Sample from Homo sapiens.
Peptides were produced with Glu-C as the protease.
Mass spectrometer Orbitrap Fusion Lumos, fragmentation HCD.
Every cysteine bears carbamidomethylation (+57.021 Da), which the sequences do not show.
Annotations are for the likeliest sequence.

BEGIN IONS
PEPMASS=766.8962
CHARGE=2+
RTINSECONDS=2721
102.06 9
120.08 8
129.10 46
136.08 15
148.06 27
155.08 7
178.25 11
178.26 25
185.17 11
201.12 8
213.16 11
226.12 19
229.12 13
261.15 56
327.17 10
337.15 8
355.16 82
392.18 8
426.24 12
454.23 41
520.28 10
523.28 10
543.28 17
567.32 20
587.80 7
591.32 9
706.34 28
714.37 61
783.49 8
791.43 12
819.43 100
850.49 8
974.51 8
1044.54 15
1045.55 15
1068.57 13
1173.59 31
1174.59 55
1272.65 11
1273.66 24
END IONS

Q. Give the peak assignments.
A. 148.06 = y1, 261.15 = y2, 714.37 = y7, 229.12 = b2, 543.28 = b5, 706.34 = b6, 819.43 = b7, 1044.54 = b10, 1173.59 = b11, 1272.65 = b12, 201.12 = a2, 791.43 = a7, 155.08 = internal PG, 185.17 = internal VL-CO, 213.16 = internal VL, 226.12 = internal PGA, 355.16 = internal PGAE, 392.18 = internal DYI, 454.23 = internal PGAEV, 520.28 = internal KDYI, 567.32 = internal PGAEVL, 102.06 = imm E, 136.08 = imm Y, 1045.55 = b10 M+1

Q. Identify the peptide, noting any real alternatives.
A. LDAKDYIPGAEVLE
Chance of being right: 0.99
Close rivals: none in contention